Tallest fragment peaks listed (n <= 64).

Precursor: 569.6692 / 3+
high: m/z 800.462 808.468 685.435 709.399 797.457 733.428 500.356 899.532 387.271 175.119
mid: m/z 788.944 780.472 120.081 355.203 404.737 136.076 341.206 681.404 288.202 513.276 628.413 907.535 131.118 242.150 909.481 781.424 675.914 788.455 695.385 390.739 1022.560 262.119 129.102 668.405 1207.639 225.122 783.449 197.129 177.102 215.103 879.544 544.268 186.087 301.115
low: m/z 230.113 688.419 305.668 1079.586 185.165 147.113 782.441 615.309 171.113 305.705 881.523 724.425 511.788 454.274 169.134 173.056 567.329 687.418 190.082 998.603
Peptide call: IQDRPVVVDGQIVIR
Assignment confidence: almost certain, 99%
Lower-ranked matches: n/a
Calculated mass: 1705.9839 Da
Intensity explained: 80%
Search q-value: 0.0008
Species: Paracoccus denitrificans
Precursor neutral mass: 1705.986 Da
Order taken from the database: none
Peaks accounted for:
mz,ion
169.134,internal PV-CO
173.056,internal DG
175.119,y1
186.087,internal GQ
197.129,internal PV
215.103,internal VD
225.122,b2-NH3
242.150,b2
288.202,y2
301.115,internal DGQ
305.668,b5 2+
355.203,b6 2+
387.271,y3
404.737,b7 2+
454.274,b8 2+
500.356,y4
511.788,b9 2+
513.276,b4
628.413,y5
668.405,y6-NH3
675.914,y12 2+
681.404,a6
685.435,y6
709.399,b6
724.425,y13-H2O 2+
733.428,y13 2+
780.472,a7
788.455,y14-H2O 2+
788.944,y14-NH3 2+
797.457,y14 2+
800.462,y7
808.468,b7
879.544,a8
881.523,y8-H2O
899.532,y8
907.535,b8
998.603,y9
1022.560,b9
1079.586,b10
1207.639,b11

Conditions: Species: Paracoccus denitrificans SD1. Conditions of this sample: material: cells. The protease used was trypsin. Instrument = Orbitrap Exploris 480; fragmentation = HCD.